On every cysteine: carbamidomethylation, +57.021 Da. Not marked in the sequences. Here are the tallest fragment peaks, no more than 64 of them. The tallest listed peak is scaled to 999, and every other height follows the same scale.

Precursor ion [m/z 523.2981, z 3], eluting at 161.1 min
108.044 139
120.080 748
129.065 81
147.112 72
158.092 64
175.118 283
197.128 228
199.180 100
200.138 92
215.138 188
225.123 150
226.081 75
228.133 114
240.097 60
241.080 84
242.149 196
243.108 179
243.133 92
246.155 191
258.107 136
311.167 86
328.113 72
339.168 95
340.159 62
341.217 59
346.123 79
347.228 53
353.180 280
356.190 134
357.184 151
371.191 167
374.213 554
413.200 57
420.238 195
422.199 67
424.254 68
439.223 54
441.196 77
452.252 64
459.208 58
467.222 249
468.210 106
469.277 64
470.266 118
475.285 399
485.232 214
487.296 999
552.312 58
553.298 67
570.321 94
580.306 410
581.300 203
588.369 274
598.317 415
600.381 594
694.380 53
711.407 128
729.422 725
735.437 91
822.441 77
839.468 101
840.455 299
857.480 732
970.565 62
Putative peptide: ELQNLIQELLQAR
Estimated confidence: almost certain
Lower-ranked matches: none in contention
Calculated monoisotopic mass: 1566.8730 Da
Share of listed intensity explained: 70%
Bond coverage: 11 of 12
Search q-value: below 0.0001
Protein: Calbindin (Calb1, P12658)
Residues: 35-47
Species: Mus musculus
Fragment ions:
- 158.092: y1-NH3
- 175.118: y1
- 200.138: internal NL-CO
- 215.138: a2
- 225.123: b2-H2O
- 228.133: internal NL
- 240.097: internal QE-H2O
- 242.149: internal LQ
- 243.108: internal QN
- 243.133: b2
- 246.155: y2
- 258.107: internal QE
- 341.217: internal NLI
- 353.180: b3-H2O
- 356.190: internal LQN
- 357.184: y3-NH3
- 371.191: b3
- 374.213: y3
- 420.238: y7-H2O²⁺
- 467.222: b4-H2O
- 468.210: b4-NH3
- 469.277: internal LQNL
- 470.266: y4-NH3
- 485.232: b4
- 487.296: y4
- 570.321: a5
- 580.306: b5-H2O
- 598.317: b5
- 600.381: y5
- 694.380: b6-NH3
- 711.407: b6
- 729.422: y6
- 840.455: y7-NH3
- 857.480: y7
- 970.565: y8
Probably co-isolated: ESEIIDFFLGASLK/3 at m/z 523.61, with y1 147.112, b3 346.123, y3 347.228, b4 459.208, y5 475.285, y6 588.369, y7 735.437

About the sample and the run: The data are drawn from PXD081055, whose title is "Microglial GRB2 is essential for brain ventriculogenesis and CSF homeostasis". This one is from Mus musculus. Enzyme used for proteolysis: trypsin. Tandem mass spectra were obtained on Q Exactive Plus by means of HCD fragmentation.